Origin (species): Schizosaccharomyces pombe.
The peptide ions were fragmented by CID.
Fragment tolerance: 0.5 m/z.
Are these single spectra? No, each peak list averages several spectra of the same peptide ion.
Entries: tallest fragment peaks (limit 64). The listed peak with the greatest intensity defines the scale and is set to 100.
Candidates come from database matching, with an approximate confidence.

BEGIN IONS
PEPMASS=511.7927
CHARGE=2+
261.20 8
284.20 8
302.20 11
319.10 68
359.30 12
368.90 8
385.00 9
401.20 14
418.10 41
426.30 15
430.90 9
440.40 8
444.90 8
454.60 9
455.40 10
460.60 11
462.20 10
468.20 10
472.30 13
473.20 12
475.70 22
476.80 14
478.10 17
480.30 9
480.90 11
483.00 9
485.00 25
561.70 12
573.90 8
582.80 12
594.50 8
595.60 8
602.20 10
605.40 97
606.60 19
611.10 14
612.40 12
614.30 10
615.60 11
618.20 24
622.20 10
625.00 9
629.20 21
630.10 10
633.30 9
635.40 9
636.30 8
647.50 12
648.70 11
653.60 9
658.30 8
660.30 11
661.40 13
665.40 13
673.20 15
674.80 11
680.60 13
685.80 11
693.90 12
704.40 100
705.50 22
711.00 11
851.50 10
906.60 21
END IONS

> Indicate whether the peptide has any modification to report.
No, none.

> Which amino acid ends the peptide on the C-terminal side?
R, that is, arginine.

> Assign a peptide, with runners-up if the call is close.
NGFVVFIAR
Confidence in the match: high

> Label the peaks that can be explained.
{"359.30": "y3", "605.40": "y5", "704.40": "y6", "851.50": "y7", "319.10": "b3", "418.10": "b4", "302.20": "b3-NH3", "401.20": "b4-NH3", "606.60": "y5 13C", "705.50": "y6 13C"}

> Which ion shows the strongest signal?
Ion y6 is the peak at m/z 704.40: the last 6 residues (VVFIAR), charge 1+.

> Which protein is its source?
Exosome complex exonuclease dis3 (dis3, P37202), residues 889 to 897.